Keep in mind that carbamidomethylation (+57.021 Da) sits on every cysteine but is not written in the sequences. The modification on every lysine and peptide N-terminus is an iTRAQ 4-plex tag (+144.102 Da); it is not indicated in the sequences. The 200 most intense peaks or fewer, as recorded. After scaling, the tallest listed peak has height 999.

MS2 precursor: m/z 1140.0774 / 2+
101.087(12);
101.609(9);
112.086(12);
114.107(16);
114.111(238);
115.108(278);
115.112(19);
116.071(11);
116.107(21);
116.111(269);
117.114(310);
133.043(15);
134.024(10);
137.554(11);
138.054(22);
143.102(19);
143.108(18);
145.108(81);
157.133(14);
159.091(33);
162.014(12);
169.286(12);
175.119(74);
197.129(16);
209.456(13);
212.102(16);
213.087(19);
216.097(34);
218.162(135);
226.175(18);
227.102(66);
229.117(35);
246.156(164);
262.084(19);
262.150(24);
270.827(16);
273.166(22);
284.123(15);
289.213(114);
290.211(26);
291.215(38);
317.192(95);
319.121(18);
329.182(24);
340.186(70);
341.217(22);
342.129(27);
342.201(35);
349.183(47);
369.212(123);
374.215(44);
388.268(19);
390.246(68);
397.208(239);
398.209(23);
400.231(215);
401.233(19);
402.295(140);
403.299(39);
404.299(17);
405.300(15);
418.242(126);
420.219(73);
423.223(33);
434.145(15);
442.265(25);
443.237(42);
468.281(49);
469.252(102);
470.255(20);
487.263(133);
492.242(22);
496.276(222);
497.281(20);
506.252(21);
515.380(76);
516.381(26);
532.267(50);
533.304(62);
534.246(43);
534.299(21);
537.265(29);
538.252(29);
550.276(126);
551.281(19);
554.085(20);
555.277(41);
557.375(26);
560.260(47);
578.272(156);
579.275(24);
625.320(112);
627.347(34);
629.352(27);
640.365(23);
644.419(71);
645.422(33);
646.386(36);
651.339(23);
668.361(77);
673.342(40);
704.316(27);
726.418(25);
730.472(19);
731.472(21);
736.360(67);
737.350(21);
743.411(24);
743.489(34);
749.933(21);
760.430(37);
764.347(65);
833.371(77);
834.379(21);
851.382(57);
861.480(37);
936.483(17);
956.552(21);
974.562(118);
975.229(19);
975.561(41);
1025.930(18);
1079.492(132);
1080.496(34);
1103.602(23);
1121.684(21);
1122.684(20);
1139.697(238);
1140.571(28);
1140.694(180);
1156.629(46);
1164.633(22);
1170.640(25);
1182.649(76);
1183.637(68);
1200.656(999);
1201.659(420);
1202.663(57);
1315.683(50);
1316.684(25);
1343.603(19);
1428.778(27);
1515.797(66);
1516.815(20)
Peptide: TATCWSLDPELTNILASSR
Est. probability: 99%
PTMs: only the fixed ones; Elemental formula: C95[13C]3H159N26[15N]O33S; Calculated monoisotopic mass: 2278.1385 Da; Precursor error: +0.8 ppm; Matched intensity: 63%; Bond coverage: 18 of 18; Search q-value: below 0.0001; Species: Mus musculus; Measured neutral mass: 2278.140 Da; Order not fixed by the main ion series: none
Annotation: 175.119 = y1; 262.150 = y2; 349.183 = y3; 420.219 = y4; 533.304 = y5; 646.386 = y6; 760.430 = y7; 861.480 = y8; 974.562 = y9; 1103.602 = y10; 1200.656 = y11; 1315.683 = y12; 1428.778 = y13; 1515.797 = y14; 246.156 = b1; 317.192 = b2; 418.242 = b3; 578.272 = b4; 764.347 = b5; 851.382 = b6; 1079.492 = b8; 743.411 = y7-NH3; 956.552 = y9-H2O; 1182.649 = y11-H2O; 1183.637 = y11-NH3; 400.231 = b3-H2O; 560.260 = b4-H2O; 833.371 = b6-H2O; 218.162 = a1; 390.246 = a3; 550.276 = a4; 736.360 = a5; 213.087 = int. DP; 216.097 = int. TN; 227.102 = int. PE; 229.117 = int. LD; 262.084 = int. TC; 329.182 = int. LTN; 340.186 = int. PEL; 341.217 = int. NIL; 342.129 = int. DPE; 434.145 = int. CWS; 442.265 = int. LTNI; 555.277 = int. PELTN; 668.361 = int. PELTNI; 112.086 = immonium R-NH3; 133.043 = immonium C(cam); 159.091 = immonium W; 145.108 = cleaved tag; 114.107 = reporter; 114.111 = reporter; 115.108 = reporter; 115.112 = reporter; 116.107 = reporter; 116.111 = reporter; 117.114 = reporter; 401.233 = b3-H2O 13C; 551.281 = a4 13C; 579.275 = b4 13C; 834.379 = b6-H2O 13C; 975.561 = y9 13C; 1080.496 = b8 13C; 1201.659 = y11 13C; 1202.663 = y11 13C2; 1316.684 = y12 13C

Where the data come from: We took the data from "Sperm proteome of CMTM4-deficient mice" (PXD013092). The sample material stems from Mus musculus. Sample conditions: material: sperm; itraq mix: Cmtm4 knockout and wild type. The sample was digested using trypsin. The instrument in this experiment was Q Exactive.